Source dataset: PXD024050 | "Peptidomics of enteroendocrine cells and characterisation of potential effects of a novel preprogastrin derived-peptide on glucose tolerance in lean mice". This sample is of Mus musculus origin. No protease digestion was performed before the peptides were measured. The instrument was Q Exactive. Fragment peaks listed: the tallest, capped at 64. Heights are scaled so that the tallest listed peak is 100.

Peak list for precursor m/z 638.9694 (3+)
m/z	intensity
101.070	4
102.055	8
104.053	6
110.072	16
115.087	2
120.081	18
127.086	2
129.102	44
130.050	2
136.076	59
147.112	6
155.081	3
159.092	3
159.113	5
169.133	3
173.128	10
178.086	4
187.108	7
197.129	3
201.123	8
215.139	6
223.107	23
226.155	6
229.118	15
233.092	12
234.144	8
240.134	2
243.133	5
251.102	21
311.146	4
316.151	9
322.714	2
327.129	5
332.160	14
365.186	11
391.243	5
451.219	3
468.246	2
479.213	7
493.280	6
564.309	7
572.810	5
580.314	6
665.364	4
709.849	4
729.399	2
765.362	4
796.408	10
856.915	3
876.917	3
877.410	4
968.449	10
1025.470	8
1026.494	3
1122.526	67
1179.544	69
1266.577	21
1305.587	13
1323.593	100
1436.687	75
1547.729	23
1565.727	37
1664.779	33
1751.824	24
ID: YSVELGSGPGGDMTAKMSK (confident)
Modifications: none
Formula: C80H131N21O29S2
Error: +0.0 ppm
Bonds covered: 17 of 18
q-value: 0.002
From protein: Potassium-transporting ATPase alpha chain 1 (Atp4a, Q64436)
Residues: 10-28
Protein's organism: Mus musculus
Observed mass: 1913.886 Da
Order taken from the database: G11-D12
Ion assignments: 102.06: immonium E, 104.05: immonium M, 127.09: internal-GP-CO, 129.10: y1-H2O, 136.08: immonium Y, 147.11: y1, 155.08: internal-GP, 159.11: internal-SV-CO, 187.11: internal-SV, 201.12: internal-VE-CO, 215.14: internal-EL-CO, 223.11: a2, 229.12: internal-VE, 233.09: b2-H2O, 234.14: y2, 243.13: internal-EL, 251.10: b2, 316.15: internal-SVE, 327.13: internal-PGGD, 332.16: b3-H2O, 365.19: y3, 451.22: a4, 479.21: b4, 493.28: y4, 564.31: y5, 665.36: y6, 709.85: y15-H2O++, 796.41: y7, 968.45: y9, 1025.47: y10, 1122.53: y11, 1179.54: y12, 1266.58: y13, 1305.59: y14-H2O, 1323.59: y14, 1436.69: y15, 1547.73: y16-H2O, 1565.73: y16, 1664.78: y17, 1751.82: y18